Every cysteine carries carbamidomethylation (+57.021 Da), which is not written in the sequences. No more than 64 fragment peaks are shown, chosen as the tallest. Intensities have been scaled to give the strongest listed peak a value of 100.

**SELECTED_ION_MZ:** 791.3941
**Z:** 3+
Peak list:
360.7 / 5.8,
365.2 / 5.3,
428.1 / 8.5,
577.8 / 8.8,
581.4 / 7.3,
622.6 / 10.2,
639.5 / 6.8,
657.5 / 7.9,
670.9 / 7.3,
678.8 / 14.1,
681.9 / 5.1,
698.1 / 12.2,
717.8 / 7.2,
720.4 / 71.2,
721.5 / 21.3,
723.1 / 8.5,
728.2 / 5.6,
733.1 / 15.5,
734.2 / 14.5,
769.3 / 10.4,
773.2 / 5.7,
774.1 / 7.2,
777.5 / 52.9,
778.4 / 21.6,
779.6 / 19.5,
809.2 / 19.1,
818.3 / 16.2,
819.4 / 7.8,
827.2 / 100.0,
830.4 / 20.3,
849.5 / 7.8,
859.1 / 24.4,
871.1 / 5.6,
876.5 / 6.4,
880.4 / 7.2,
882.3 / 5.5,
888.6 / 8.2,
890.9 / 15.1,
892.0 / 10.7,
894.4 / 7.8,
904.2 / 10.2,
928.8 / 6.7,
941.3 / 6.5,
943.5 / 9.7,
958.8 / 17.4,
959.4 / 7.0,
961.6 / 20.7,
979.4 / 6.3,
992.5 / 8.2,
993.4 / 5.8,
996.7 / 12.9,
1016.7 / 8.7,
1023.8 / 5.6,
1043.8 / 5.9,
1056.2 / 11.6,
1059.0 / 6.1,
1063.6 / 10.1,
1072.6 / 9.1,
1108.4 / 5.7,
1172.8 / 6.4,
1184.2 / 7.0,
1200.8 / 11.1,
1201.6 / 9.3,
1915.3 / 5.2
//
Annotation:
y6	720.4
y8 +AV	890.9
y9 +A	961.6
y12 +PAA	1200.8
y13++ +R	678.8
y16++ +SSQ	830.4
y18++ +AG	894.4
y19++ +E	958.8
b8	657.5
b11 +GSS	888.6
b12 +Q	1016.7
b13 +R	1172.8
b15++ +PA	670.9
b18++ +AAA	777.5
b19++ +V	827.2
y6-H3PO4	622.6
y9-H2O	943.5
y17-H2O++	849.5
y23-H3PO4++	1059.0
b19-H2O++	818.3
b17-H2O++ or y23-H2O+++	733.1
y6 iso1	721.5
y8 iso1	892.0
y12 iso1	1201.6
Suggested sequence: SAAGGLEAGSSQRPAAAAVPAS(+79.97)PLR (prob. 0.99)
PTMs: phosphorylation on S22 | Chemical formula: C96H163N32O36P | Precursor mass error: -1.7 ppm | Matched intensity: 57% | Bond coverage: 12 of 24 | Measured neutral mass: 2371.160 Da | Order taken from the database: S1-L6, P14-A15, P20-R25

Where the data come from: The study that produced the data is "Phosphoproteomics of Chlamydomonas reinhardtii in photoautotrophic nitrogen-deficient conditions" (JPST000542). Sample details: organism: Chlamydomonas reinhardtii; material: cells; genotype: tar1-1 mutant; medium: photoautotrophic, nitrogen-deficient, air with 5% CO2. The protease here was trypsin. What were the spectra measured on? LTQ Orbitrap. Fragment m/z values are accurate only to about 0.5.